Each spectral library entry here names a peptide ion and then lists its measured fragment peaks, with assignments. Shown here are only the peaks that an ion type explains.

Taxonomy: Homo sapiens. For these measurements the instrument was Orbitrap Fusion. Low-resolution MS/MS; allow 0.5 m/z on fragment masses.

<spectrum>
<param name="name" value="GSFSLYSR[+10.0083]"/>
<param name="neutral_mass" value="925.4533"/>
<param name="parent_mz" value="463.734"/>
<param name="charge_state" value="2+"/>
<mz>117.12 120.11 127.09 136.09 144.97 185.08 254.12 272.16 274.11 361.18 417.20 435.26 436.24 548.32 549.28 617.32 635.37 636.34 782.40 783.34</mz>
<intensity>5 100 3 42 5 15 7 10 6 3 8 26 3 21 4 6 50 14 9 4</intensity>
<label>"a(2)+" "F immonium" "b(2)-H2O+" "Y immonium" "b(2)+" "y(1)+" "y(2)-H2O+" "y(2)+" "b(3)-H2O+" "b(4)-H2O+" "y(3)-H2O+" "y(3)+" "y(3)+ M+1" "y(4)+" "y(4)+ M+1" "y(5)-H2O+" "y(5)+" "y(5)+ M+1" "y(6)+" "y(6)+ M+1"</label>
</spectrum>
How sure: confident, 99%